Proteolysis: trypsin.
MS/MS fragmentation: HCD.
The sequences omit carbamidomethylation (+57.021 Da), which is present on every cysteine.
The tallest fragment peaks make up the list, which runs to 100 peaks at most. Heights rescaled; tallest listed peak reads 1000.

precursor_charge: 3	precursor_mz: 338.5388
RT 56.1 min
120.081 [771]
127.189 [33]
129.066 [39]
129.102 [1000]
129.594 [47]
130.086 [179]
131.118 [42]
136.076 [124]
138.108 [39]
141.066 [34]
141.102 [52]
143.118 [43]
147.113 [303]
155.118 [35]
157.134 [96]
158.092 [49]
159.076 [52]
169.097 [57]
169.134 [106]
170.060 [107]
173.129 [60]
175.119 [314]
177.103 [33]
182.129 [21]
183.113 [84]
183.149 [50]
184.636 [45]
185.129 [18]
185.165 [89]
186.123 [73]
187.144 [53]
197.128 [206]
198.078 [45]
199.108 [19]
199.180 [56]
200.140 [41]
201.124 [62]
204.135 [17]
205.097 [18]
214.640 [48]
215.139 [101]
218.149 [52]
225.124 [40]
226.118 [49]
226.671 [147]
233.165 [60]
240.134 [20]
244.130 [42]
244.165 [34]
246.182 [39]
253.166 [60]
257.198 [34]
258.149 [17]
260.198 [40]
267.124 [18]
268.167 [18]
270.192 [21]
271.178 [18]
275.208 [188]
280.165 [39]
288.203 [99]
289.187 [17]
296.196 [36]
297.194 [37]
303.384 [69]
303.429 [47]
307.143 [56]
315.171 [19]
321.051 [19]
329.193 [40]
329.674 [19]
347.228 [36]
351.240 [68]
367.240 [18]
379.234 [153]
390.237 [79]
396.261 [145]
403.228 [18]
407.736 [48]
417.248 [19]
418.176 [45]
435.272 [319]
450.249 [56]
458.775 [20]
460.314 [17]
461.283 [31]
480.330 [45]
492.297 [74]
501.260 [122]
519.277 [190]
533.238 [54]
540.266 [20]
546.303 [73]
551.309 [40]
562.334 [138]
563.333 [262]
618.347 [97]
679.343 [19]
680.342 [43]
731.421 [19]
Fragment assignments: 147.113 (y1 +K), 275.208 (y2 +K), 138.108 (y2++), 390.237 (y3 +D), 519.277 (y4 +E), 618.347 (y5 +V), 407.736 (y7++ +PV), 200.140 (b2 +KA), 297.194 (b3 +P), 396.261 (b4 +V), 129.102 (y1-H2O), 130.086 (y1-NH3), 257.198 (y2-H2O), 129.594 (y2-NH3++), 182.129 (b2-H2O), 183.113 (b2-NH3), 280.165 (b3-NH3), 379.234 (b4-NH3), 268.167 (int APV), 296.196 (int PVV), 540.266 (int PVVED)
Best hit: KAPVVEDKK
Certainty: near certain
Modified residues: none
Chemical formula: C45H80N12O14
Monoisotopic mass: 1012.5917 Da
Error: +2.8 ppm
Stretches of unproven order: K1-A2